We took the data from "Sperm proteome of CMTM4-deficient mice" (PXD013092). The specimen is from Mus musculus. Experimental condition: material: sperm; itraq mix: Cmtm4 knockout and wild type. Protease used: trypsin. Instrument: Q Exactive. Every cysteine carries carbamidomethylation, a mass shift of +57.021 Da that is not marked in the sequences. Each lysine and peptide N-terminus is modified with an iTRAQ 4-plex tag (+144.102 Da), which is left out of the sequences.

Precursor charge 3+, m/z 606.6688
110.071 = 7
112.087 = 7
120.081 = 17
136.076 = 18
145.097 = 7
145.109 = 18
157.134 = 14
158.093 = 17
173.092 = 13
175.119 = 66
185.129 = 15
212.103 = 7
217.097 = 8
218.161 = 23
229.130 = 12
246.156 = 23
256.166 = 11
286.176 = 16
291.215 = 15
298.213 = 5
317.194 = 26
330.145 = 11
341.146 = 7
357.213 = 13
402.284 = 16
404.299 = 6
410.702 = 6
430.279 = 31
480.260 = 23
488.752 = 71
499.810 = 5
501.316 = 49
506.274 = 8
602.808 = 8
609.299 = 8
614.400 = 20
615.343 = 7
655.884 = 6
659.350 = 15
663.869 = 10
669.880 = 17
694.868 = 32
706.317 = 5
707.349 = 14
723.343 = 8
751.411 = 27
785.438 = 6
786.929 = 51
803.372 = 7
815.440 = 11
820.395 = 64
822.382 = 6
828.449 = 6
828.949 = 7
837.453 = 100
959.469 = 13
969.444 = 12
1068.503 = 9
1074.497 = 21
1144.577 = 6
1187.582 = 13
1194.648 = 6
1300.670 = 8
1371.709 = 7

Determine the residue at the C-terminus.
R, that is, arginine.

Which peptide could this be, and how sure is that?
TALALLDRPNEYAAR
Confidence: 99%

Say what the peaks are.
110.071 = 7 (?)
112.087 = 7 (R-17 immonium)
120.081 = 17 (?)
136.076 = 18 (Y immonium)
145.097 = 7 (?)
145.109 = 18 (intact tag)
157.134 = 14 (int(AL-28))
158.093 = 17 (y(1)-17)
173.092 = 13 (?)
175.119 = 66 (y(1))
185.129 = 15 (int(AL))
212.103 = 7 (int(PN))
217.097 = 8 (?)
218.161 = 23 (a(1))
229.130 = 12 (y(2)-17)
246.156 = 23 (b(1))
256.166 = 11 (int(ALA))
286.176 = 16 (?)
291.215 = 15 (?)
298.213 = 5 (int(LAL))
317.194 = 26 (b(2))
330.145 = 11 (?)
341.146 = 7 (int(PNE))
357.213 = 13 (?)
402.284 = 16 (a(3))
404.299 = 6 (?)
410.702 = 6 (y(7)^2+)
430.279 = 31 (b(3))
480.260 = 23 (y(4))
488.752 = 71 (y(8)^2+)
499.810 = 5 (b(8)^2+)
501.316 = 49 (b(4))
506.274 = 8 (?)
602.808 = 8 (y(10)^2+)
609.299 = 8 (y(5))
614.400 = 20 (b(5))
615.343 = 7 (?)
655.884 = 6 (?)
659.350 = 15 (y(11)^2+)
663.869 = 10 (?)
669.880 = 17 (b(11)^2+)
694.868 = 32 (y(12)^2+)
706.317 = 5 (y(6)-17)
707.349 = 14 (?)
723.343 = 8 (y(6))
751.411 = 27 (b(12)^2+)
785.438 = 6 (?)
786.929 = 51 (b(13)^2+)
803.372 = 7 (y(7)-17)
815.440 = 11 (?)
820.395 = 64 (y(7))
822.382 = 6 (?)
828.449 = 6 (?)
828.949 = 7 (?)
837.453 = 100 (?)
959.469 = 13 (y(8)-17)
969.444 = 12 (?)
1068.503 = 9 (?)
1074.497 = 21 (y(9)-17)
1144.577 = 6 (?)
1187.582 = 13 (y(10)-17)
1194.648 = 6 (?)
1300.670 = 8 (y(11)-17)
1371.709 = 7 (y(12)-17)

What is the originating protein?
Annexin A13 (Anxa13, Q99JG3), residues 80 to 94.

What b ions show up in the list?
b1, b2, b3, b4, b5, b8, b11, b12 and b13.

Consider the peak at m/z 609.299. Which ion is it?
Peak m/z 609.299 -> y(5): the last 5 residues (EYAAR), charge 1+.

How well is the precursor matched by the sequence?
The theoretical m/z is 606.6712, which gives an error of -3.9 ppm.